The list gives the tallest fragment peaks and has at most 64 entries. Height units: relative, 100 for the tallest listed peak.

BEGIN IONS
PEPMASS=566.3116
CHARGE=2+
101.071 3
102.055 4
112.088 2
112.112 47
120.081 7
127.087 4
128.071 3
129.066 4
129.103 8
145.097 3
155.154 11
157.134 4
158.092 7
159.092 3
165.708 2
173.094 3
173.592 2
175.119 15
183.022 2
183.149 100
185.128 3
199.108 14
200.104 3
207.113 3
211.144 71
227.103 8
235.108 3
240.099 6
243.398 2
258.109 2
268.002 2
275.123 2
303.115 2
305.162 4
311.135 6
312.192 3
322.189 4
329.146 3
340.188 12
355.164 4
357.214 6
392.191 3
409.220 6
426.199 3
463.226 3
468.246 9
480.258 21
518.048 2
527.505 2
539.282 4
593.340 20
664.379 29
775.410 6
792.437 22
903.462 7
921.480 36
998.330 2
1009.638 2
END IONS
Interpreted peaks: 175.119: y(1) +R; 322.189: y(2) +F; 409.220: y(3) +S; 480.258: y(4) +A; 593.340: y(5) +I; 664.379: y(6) +A; 792.437: y(7) +Q; 921.480: y(8) +E; 211.144: b(2) +(+26)-LA; 340.188: b(3) +E; 468.246: b(4) +Q; 539.282: b(5) +A; 158.092: y(1)-NH3; 305.162: y(2)-NH3; 392.191: y(3)-NH3; 463.226: y(4)-NH3; 775.410: y(7)-NH3; 903.462: y(8)-H2O; 112.112: a(1); 183.149: a(2); 312.192: a(3); 157.134: int AI-CO; 185.128: int AI; 200.104: int QA; 207.113: int SF-CO; 235.108: int SF; 240.099: int EQ-H2O; 258.109: int EQ; 311.135: int AEQ-H2O; 329.146: int AEQ; 101.071: imm. Q; 102.055: imm. E; 112.088: imm. R-NH3; 120.081: imm. F
Best match: (+26)-LAEQAIASFR
Confidence in the match: 0.85
Theoretical neutral mass: 1130.6084 Da
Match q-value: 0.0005
Protein's organism: Cupriavidus necator
Stretches of unproven order: L1-A2

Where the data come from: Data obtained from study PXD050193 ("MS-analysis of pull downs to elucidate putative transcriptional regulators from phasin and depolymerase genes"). The analysed material came from Cupriavidus necator H16. Sample details: strain: Re2058/pCB113 (derived from H16); material: promoter pull-down eluate from crude protein extract; medium: mineral salts medium with canola oil and urea; treatment: promoter DNA pull-down. The peptides result from digestion with trypsin. Acquisition was done on Q Exactive HF. Multiply charged fragments may be listed at their singly charged m/z, since the data were charge-deconvoluted.